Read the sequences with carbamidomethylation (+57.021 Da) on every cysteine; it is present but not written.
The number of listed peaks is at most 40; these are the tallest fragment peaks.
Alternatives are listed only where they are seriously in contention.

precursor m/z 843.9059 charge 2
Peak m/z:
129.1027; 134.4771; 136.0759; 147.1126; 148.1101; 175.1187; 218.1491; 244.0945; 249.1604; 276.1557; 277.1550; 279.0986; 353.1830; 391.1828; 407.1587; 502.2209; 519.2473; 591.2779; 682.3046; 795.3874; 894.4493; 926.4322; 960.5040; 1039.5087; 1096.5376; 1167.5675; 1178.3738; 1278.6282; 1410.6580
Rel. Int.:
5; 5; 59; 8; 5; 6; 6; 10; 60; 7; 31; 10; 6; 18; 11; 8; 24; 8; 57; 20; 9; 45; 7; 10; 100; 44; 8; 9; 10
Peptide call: LYDQAGLMIYQDEK, very high, 99%
Chemical formula: C75H115N17O25S; Calculated monoisotopic mass: 1685.7971 Da; Precursor mass error: +0.1 ppm; Explained intensity: 90%; Protein match: Regulation of enolase protein 1-like (LOC113505120, A0A7E5WRP3); Protein's organism: Trichoplusia ni; Order not shown by the fragments: L1-Y2, D3-Q4
Identified fragments:
1096.5376,y9
249.1604,a2
136.0759,immonium Y
682.3046,y5
926.4322,y7
1167.5675,y10
277.1550,b2
519.2473,y4
795.3874,y6
391.1828,y3
407.1587,int. YDQ
279.0986,int. YD
1410.6580,y12
1039.5087,y8
244.0945,int. DQ
1278.6282,b11-H2O
591.2779,b5
147.1126,y1
276.1557,y2
129.1027,y1-H2O

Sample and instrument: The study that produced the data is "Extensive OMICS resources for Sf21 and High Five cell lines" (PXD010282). Species listed for the study: Spodoptera frugiperda and Trichoplusia ni. Recorded for this sample: strain: High Five; material: cells; extract: tryptic peptides, high pH reversed-phase prefractionated; method: MaxQuant Andromeda peak list, HCD FTMS. Cleaved with trypsin. The software merged each recognised isotope cluster into one peak at charge 1.